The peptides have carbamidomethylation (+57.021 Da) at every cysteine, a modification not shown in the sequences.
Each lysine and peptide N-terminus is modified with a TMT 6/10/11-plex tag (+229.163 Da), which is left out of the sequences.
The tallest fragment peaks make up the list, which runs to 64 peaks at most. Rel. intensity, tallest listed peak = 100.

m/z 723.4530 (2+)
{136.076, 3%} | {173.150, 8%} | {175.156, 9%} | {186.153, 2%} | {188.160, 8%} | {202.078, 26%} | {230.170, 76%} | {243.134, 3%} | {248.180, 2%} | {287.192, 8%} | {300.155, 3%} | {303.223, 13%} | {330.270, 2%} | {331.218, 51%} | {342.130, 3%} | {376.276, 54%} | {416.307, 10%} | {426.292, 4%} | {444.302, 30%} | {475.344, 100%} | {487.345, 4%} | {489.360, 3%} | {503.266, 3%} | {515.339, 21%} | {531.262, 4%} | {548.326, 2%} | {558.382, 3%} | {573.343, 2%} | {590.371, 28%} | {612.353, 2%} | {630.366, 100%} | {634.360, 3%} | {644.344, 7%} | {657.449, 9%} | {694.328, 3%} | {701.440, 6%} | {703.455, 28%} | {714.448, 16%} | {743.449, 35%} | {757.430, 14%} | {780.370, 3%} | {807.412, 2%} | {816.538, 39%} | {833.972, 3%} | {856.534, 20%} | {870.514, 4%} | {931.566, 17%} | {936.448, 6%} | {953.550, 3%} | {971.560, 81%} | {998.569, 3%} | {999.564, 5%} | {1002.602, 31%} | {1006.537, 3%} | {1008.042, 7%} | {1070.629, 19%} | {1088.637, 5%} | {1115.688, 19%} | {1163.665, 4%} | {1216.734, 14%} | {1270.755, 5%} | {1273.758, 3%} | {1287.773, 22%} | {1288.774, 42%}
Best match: TIADILDVK
How sure: firm
Elemental formula: C60[13C]8H118N12[15N]2O19 | Calculated monoisotopic mass: 1444.8907 Da | Backbone bonds with an ion: 8 of 8 | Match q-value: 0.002 | Observed mass: 1444.891 Da | Order not shown by the fragments: none
Marked peaks:
230.170  cleaved tag
300.155  int. IAD
303.223  a1
331.218  b1
376.276  y1
416.307  a2
426.292  b2-H2O
444.302  b2
475.344  y2
487.345  a3
515.339  b3
573.343  y3-NH3
590.371  y3
612.353  b4-H2O
630.366  b4
703.455  y4
714.448  parent-H2O 2+
743.449  b5
816.538  y5
856.534  b6
931.566  y6
953.550  b7-H2O
971.560  b7
1002.602  y7
1070.629  b8
1115.688  y8

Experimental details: The material is from Chryseobacterium sp. P567. The proteins underwent trypsin digestion. Setup: Orbitrap Exploris 480, HCD.